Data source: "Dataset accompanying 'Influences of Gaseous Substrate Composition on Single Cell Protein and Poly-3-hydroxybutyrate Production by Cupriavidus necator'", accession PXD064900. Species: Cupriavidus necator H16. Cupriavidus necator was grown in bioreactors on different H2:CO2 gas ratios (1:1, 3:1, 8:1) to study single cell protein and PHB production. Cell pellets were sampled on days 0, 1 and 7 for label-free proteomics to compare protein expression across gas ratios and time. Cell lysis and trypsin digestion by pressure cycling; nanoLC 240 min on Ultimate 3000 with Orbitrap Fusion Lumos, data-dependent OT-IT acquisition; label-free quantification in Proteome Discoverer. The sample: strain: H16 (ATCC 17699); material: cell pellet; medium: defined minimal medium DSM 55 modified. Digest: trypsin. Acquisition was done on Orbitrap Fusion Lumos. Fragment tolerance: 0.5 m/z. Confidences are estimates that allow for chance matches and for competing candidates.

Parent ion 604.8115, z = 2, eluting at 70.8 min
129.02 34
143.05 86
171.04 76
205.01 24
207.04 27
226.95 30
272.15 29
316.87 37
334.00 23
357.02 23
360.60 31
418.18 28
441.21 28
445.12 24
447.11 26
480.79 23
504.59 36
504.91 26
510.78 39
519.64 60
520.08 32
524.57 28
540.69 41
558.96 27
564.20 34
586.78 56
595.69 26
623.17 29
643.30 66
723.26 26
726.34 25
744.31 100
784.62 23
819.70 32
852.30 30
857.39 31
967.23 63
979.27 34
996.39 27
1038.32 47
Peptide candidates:
1) GLADEFEKTAK | 99%
Modified residues: none
Elemental formula: C53H85N13O19
Calculated monoisotopic mass: 1207.6085 Da
Precursor error: -0.0 ppm
Share of listed intensity explained: 33%
Backbone bonds with an ion: 5 of 10
Protein's organism: Cupriavidus necator
Stretches of unproven order: G1-L2, F6-E7, K8-K11
Fragment matches: 447.11 is y4+, 723.26 is y6+ +FE, 852.30 is y7+ +E, 967.23 is y8+ +D, 1038.32 is y9+ +A, 519.64 is y9++, 171.04 is b2+ +GL, 357.02 is b4+ +AD, 129.02 is y1-H2O+, 143.05 is a2+, 595.69 is precursor-H2O++